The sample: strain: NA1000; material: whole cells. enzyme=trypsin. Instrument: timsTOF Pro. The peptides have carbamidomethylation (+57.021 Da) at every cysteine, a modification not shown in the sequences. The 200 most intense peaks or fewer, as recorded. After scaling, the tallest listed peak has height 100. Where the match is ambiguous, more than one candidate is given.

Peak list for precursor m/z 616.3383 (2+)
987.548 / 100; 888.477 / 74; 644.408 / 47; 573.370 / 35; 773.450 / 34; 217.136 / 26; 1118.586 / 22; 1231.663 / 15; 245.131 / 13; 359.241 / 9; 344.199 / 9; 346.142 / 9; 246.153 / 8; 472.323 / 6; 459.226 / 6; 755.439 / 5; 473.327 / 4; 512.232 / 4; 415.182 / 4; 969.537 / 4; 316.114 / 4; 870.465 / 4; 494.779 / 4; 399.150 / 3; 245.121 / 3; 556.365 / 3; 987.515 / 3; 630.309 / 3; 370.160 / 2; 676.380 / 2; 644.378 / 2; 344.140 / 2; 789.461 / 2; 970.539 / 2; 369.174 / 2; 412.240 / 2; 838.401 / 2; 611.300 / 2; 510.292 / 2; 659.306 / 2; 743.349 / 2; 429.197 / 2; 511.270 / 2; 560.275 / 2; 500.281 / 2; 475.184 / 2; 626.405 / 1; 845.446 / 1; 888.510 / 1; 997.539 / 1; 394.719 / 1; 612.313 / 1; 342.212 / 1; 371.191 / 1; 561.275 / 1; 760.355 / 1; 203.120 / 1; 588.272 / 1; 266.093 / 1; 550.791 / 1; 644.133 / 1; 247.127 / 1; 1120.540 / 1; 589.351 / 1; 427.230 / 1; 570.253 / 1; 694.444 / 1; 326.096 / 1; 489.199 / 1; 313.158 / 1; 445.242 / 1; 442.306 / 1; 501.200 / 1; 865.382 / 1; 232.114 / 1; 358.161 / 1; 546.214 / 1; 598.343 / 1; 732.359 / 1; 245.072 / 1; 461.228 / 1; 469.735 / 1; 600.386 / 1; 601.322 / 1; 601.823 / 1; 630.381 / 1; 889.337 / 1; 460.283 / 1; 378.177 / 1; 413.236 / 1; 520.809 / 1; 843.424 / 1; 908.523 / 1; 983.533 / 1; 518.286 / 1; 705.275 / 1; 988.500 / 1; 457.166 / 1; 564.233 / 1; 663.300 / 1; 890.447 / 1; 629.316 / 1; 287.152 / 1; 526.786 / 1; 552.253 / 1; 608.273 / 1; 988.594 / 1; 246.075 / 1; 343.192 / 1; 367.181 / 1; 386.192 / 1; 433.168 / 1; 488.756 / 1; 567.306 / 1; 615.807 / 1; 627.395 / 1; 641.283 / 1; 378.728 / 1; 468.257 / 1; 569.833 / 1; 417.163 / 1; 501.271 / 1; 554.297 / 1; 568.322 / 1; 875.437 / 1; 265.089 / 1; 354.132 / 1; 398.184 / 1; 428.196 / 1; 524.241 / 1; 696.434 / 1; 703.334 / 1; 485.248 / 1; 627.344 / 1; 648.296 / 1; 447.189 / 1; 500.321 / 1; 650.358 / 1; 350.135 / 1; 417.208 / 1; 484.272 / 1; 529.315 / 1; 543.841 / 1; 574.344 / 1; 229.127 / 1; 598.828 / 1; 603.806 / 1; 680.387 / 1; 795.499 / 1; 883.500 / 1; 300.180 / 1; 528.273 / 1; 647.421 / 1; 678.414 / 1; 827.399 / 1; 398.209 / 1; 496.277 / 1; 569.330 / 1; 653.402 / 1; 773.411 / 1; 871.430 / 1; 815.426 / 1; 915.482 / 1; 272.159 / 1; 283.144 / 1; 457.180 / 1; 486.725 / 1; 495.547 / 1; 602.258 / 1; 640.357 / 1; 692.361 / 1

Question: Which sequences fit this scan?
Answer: IMVDEATLLAR
Match confidence: 99%
Runners-up: nothing close

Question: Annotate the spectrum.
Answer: a2 = 217.136; y2-17 = 229.127; b2 = 245.131; y2 = 246.153; internal-DEA = 316.114; y3-17 = 342.212; b3 = 344.199; internal-MVD = 346.142; y3 = 359.241; internal-VDEA = 415.182; internal-DEAT = 417.163; b4 = 459.226; y4 = 472.323; internal-MVDE = 475.184; y10-18^2 = 550.791; a5 = 560.275; b5-18 = 570.253; y5 = 573.370; b5 = 588.272; y6 = 644.408; b6 = 659.306; a7 = 732.359; y7-18 = 755.439; b7 = 760.355; y7 = 773.450; y8-18 = 870.465; y8 = 888.477; y9-18 = 969.537; y9-18+i = 970.539; y9 = 987.548; y10 = 1118.586; precursor = 1231.663

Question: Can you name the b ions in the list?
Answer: b2, b3, b4, b5, b6 and b7.

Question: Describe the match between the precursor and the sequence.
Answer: That is an error of -1.8 ppm, since the calculated m/z is 616.3394.